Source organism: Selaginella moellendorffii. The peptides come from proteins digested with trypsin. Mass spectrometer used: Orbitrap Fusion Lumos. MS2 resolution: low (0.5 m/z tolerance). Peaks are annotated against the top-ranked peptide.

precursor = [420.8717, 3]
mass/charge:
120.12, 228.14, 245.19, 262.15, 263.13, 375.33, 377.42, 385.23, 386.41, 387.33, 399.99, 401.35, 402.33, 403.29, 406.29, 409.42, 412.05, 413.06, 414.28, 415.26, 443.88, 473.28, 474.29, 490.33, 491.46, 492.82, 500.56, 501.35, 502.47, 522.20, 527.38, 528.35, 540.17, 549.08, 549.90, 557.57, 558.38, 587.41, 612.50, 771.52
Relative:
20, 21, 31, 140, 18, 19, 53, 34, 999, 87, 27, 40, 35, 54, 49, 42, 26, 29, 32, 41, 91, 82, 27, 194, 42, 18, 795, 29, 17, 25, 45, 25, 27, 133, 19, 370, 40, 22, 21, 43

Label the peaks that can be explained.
{"386.41": "y(6)++", "500.56": "y(8)++", "557.57": "y(9)++", "490.33": "b(4)+", "262.15": "b(2)+", "549.08": "b(9)-H2O++ or y(9)-NH3++", "443.88": "y(7)++", "473.28": "b(4)-NH3+", "527.38": "y(4)+", "771.52": "y(6)+", "491.46": "b(4)+ M+1", "245.19": "b(2)-NH3+", "474.29": "b(4)-NH3+ M+1", "587.41": "b(5)+", "375.33": "b(3)+"}

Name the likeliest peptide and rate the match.
FNLDPFNEHK
Estimated probability: 99%

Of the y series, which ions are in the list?
y4, y6, y7, y8 and y9.